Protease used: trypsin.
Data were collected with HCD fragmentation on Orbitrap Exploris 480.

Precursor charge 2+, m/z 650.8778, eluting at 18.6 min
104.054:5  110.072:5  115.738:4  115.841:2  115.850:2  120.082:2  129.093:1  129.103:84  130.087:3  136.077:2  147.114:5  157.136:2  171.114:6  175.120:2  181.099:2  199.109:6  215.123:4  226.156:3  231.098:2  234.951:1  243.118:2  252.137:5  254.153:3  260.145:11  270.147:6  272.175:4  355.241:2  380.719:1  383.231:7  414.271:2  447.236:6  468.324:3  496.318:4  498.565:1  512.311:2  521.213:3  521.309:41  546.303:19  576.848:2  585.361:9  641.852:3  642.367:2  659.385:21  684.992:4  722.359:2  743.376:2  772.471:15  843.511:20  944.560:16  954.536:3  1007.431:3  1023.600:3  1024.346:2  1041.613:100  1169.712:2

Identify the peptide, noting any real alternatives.
1. MKPTALLVNTGR | firm, 99%

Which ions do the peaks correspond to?
1041.613 is y10; 521.309 is y10²⁺; 659.385 is y6; 843.511 is y8; 546.303 is y5; 944.560 is y9; 772.471 is y7; 260.145 is b2; 585.361 is y11²⁺; 383.231 is int PTAL; 270.147 is int PTA; 171.114 is int PT-CO; 199.109 is int PT; 447.236 is y4; 252.137 is int PTA-H2O; 104.054 is M immonium; 496.318 is int PTALL; 1023.600 is y10-H2O; 226.156 is int KP; 181.099 is int PT-H2O; 1169.712 is y11; 642.367 is b6; 576.848 is y11-NH3²⁺; 175.120 is y1; 243.118 is b2-NH3

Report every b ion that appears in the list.
b2 and b6.